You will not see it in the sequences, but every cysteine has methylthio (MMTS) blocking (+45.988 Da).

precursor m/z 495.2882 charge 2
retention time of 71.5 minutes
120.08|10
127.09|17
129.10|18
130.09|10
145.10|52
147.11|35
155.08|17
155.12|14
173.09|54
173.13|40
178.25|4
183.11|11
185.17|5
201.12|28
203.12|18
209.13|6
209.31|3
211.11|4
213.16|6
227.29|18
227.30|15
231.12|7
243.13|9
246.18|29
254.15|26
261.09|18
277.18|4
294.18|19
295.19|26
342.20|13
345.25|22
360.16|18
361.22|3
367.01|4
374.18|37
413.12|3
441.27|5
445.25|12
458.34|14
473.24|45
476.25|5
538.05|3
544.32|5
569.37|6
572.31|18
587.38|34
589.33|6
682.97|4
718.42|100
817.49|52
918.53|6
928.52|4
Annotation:
* 129.10 = y1-H2O
* 130.09 = y1-NH3
* 145.10 = a2
* 147.11 = y1
* 155.08 = b2-H2O
* 173.09 = b2
* 173.13 = internal TV-CO
* 183.11 = internal TV-H2O
* 185.17 = internal LV-CO
* 201.12 = internal TV
* 203.12 = internal VM-CO
* 213.16 = internal LV
* 231.12 = internal VM
* 243.13 = internal EL
* 246.18 = y2
* 254.15 = b3-H2O
* 261.09 = internal ME
* 342.20 = internal ELV
* 345.25 = y3
* 360.16 = internal VME
* 374.18 = internal MEL
* 441.27 = internal ELVV
* 458.34 = y4
* 473.24 = internal VMEL
* 569.37 = y5-H2O
* 587.38 = y5
* 718.42 = y6
* 817.49 = y7
* 918.53 = y8
Suggested sequence: ATVMELVVK
Estimated probability: 99%
Mass error: -0.9 ppm
Share of listed intensity explained: 78%
Cleavages seen: 8 of 8
Precursor neutral mass: 988.562 Da
Order taken from the database: none

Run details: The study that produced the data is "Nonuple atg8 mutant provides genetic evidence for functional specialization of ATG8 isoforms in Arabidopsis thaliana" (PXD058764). Sampled organism(s): Arabidopsis thaliana. Conditions of this sample: strain: Col-0; material: seedlings, 7-day-old; extract: streptavidin pull-down of biotinylated proteins, on-bead trypsin digest. The protease here was trypsin. Mass spectrometer: Orbitrap Exploris 480. Fragmentation method: HCD.